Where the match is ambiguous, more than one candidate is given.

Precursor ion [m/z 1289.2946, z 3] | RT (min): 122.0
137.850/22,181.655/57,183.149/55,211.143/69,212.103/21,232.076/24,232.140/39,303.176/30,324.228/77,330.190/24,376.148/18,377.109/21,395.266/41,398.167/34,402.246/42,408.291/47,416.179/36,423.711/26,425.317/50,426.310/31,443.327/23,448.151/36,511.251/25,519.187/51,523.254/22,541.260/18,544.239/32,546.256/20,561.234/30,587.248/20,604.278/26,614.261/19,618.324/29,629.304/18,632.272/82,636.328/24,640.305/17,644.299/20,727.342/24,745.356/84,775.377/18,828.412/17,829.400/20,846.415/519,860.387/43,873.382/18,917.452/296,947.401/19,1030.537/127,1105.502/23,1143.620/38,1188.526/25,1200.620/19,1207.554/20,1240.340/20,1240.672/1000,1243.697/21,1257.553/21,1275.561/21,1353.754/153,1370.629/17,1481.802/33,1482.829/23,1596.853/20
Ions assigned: 183.149 internal LP-CO; 211.143 internal LP; 232.076 b(2); 232.140 y(2); 303.176 y(3); 324.228 internal LPL; 395.266 internal ALPL; 402.246 y(4); 416.179 internal QTAD; 423.711 y(8)++; 448.151 b(4); 519.187 b(5); 604.278 a(6); 614.261 b(6)-H2O; 618.324 y(6); 632.272 b(6); 727.342 b(7)-H2O; 745.356 b(7); 846.415 y(8); 860.387 b(8); 917.452 y(9); 1030.537 y(10); 1143.620 y(11); 1188.526 b(12)-H2O; 1240.672 y(12); 1275.561 b(13)-H2O; 1353.754 y(13); 1596.853 y(16)
Proposed peptides: {"AC[Carbamidomethyl]TDALLDSGTTSIAYETVQTADGALPLLAPMSEVAGR": "firm"}
Mods: carbamidomethylation on C2; Chemical formula: C164H269N43O60S2; Precursor mass error: -3.7 ppm; Protein: Alanine dehydrogenase (ald, P9WQB1); Residues: 102-139; Order taken from the database: A1-C2, T3-D4, S9-A22, D23-A25, P31-M32, S33-E34, G37-R38

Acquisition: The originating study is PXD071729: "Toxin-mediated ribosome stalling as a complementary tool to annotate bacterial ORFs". This one is from Mycobacterium tuberculosis H37Rv. Proteolytic enzyme: trypsin. Note that the instrument was Orbitrap Eclipse.